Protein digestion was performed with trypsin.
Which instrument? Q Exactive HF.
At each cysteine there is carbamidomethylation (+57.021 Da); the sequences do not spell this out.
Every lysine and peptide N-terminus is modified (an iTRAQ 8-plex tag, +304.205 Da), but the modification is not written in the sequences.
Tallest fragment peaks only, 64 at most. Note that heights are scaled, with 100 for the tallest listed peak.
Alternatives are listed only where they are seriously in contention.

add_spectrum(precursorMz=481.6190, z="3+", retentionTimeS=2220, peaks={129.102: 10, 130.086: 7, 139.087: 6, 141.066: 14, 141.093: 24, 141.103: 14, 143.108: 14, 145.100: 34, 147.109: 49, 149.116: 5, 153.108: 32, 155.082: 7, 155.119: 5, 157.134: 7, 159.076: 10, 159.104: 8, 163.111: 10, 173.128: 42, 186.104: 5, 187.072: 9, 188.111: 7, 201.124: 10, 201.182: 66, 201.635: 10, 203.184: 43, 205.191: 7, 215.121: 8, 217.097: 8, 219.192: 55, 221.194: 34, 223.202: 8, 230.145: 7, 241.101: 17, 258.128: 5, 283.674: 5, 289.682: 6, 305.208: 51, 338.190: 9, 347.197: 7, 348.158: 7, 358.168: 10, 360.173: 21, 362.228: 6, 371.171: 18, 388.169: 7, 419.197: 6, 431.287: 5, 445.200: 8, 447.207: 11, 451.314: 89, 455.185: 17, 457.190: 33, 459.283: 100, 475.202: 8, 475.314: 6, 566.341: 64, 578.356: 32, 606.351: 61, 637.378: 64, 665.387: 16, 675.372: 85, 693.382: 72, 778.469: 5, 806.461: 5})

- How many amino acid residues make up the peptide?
  Residue count: 8.

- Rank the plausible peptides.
  PGFSIADK 0.99

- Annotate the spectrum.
  459.283 b2
451.314 y1
675.372 b4-H2O
693.382 b4
566.341 y2
637.378 y3
606.351 b3
305.208 tag ion
173.128 internal SI-CO
578.356 a3
665.387 a4
159.076 internal AD-CO
201.124 internal SI
187.072 internal AD
283.674 y2++
806.461 b5
778.469 a5
431.287 a2

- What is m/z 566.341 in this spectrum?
  m/z 566.341 is assigned as y2, that is, the last 2 residues (DK), charge 1+.

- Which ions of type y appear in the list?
  y1, y2 and y3.

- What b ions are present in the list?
  b2, b3, b4 and b5.